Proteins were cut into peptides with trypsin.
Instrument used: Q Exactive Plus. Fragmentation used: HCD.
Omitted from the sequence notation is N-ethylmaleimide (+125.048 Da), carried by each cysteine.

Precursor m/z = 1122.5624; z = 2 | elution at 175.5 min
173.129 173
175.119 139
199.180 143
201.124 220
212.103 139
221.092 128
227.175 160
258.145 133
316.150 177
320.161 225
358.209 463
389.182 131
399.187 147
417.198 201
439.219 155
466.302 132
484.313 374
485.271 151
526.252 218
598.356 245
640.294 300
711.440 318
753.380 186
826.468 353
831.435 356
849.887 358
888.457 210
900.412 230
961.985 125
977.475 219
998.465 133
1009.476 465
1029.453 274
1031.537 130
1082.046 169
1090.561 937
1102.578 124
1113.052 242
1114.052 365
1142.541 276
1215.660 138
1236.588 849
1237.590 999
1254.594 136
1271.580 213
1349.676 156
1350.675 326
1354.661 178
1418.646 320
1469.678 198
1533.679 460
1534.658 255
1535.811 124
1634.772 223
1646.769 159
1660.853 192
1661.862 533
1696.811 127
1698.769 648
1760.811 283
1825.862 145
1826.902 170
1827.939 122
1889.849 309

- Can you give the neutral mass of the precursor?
  Computed: 2243.110 Da. Method: (m/z − 1.00728) × 2.

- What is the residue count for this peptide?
  It has 18 residues.

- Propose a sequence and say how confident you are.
  1. ILKENLDFELEM[Oxidation]LNSYEK: 0.99

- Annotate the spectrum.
    199.18 a2
  227.18 b2
  258.15 y2-H2O
  439.22 y3
  466.30 b4-H2O
  484.31 b4
  485.27 int LKEN
  526.25 y4
  598.36 b5
  640.29 y5
  711.44 b6
  753.38 y6
  826.47 b7
  900.41 y7
  977.48 y16-CH4SO++
  1009.48 y16++
  1029.45 y8
  1090.56 precursor-CH4SO++
  1102.58 b9
  1114.05 precursor-NH3++
  1142.54 y9
  1215.66 b10
  1271.58 y10
  1354.66 y11-CH4SO
  1418.65 y11
  1469.68 y12-CH4SO
  1533.68 y12
  1646.77 y13
  1696.81 y14-CH4SO
  1760.81 y14
  1889.85 y15

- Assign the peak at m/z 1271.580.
  At m/z 1271.580 the ion is y10, which denotes the last 10 residues (ELEMLNSYEK), charge 1+.